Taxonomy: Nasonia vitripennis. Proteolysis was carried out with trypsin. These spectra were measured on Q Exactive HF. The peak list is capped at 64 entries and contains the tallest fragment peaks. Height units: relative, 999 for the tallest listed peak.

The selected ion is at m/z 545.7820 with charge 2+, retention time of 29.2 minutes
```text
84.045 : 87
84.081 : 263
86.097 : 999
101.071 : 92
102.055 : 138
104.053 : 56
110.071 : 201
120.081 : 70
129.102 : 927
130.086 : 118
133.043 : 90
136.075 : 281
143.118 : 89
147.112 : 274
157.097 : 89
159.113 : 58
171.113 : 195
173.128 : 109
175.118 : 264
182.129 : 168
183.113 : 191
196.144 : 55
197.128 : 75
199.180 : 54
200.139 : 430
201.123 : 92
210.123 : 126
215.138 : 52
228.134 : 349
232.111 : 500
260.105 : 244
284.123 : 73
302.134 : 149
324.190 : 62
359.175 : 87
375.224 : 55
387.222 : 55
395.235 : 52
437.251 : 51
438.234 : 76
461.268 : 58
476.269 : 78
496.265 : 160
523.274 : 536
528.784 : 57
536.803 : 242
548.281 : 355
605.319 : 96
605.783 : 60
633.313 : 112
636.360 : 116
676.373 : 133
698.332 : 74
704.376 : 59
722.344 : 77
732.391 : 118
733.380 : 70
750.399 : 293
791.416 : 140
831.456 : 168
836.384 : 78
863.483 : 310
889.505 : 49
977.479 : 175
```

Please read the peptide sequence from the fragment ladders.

A precursor at m/z 545.7820 with charge 2+ means a neutral mass of 1089.549 Da.

y series, read from the C-terminus, beginning at water plus a proton (19.018):
y1 147.112: +128.094 = K
y3 375.224: +228.112 = possibly D + L/I, or E + V, or M + P
y4 476.269: +101.045 = T
y5 605.319: +129.050 = E
y6 704.376: +99.057 = V
y7 791.416: +87.040 = S
y? 977.479: +186.063 = possibly W, or A + D, or E + G
MH+ - last y ion: 113.08 = L/I

These singly charged ions give only part of the sequence: L[186.063]SVET[228.112]K. Each L may be isoleucine.

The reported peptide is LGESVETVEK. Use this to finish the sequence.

GE weighs 186.064, for the gap of 186.063.
VE weighs 228.111, for the gap of 228.112.
Whole peptide: calculated 1089.555 Da, measured 1089.549.

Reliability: high
What each peak is: 84.045: immonium E-H2O | 84.081: immonium K-NH3 | 86.097: immonium L/I | 102.055: immonium E | 129.102: y1-H2O | 130.086: y1-NH3 | 143.118: a2 | 147.112: y1 | 171.113: b2 | 375.224: y3 | 476.269: y4 | 605.319: y5 | 698.332: b7-H2O | 704.376: y6 | 791.416: y7 | 977.479: y9
Probably mixed in: QVINLPNHR (2+), giving 175.118: y1 | 228.134: b2 | 523.274: y4 | 636.360: y5 | 750.399: y6 | 863.483: y7